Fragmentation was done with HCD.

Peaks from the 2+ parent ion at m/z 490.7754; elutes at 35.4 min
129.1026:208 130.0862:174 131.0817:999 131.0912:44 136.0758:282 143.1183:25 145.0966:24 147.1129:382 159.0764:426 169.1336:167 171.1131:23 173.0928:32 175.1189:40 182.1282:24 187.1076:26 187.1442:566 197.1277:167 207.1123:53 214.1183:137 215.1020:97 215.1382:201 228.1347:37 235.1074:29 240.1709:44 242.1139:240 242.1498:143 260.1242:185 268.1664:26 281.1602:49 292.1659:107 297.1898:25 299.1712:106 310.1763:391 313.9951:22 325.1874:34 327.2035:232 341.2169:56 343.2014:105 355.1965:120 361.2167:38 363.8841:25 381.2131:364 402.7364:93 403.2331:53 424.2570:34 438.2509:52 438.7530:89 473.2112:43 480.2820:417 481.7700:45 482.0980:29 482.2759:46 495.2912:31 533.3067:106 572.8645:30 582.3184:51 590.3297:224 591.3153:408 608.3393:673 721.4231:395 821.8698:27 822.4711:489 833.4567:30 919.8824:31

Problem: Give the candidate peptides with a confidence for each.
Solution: SATLQVAYK [99%]

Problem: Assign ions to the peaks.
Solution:
ion	m/z
y1-H2O	129.10
y1-NH3	130.09
a2	131.08
y1-NH3 13C	131.09
imm(Y)	136.08
int(VA-CO)	143.12
int(AT-CO)	145.10
y1	147.11
b2	159.08
int(VA)	171.11
int(AT)	173.09
int(TL-CO)	187.14
int(TL-H2O)	197.13
int(AY-CO)	207.11
int(TL)	215.14
int(QV)	228.13
int(AY)	235.11
b3-H2O	242.11
int(LQ)	242.15
b3	260.12
y2-H2O	292.17
int(QVA)	299.17
y2	310.18
int(LQV)	341.22
b4-H2O	355.20
y6++	361.22
y3	381.21
y7-H2O++	402.74
y8-H2O++	438.25
y4	480.28
parent-H2O++	481.77
parent-H2O++ 13C	482.28
y5-NH3	591.32
y5	608.34
y6	721.42
y7	822.47

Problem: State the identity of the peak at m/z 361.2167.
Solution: The peak at m/z 361.2167 is assigned to y6++, which represents the last 6 residues (LQVAYK), charge 2+.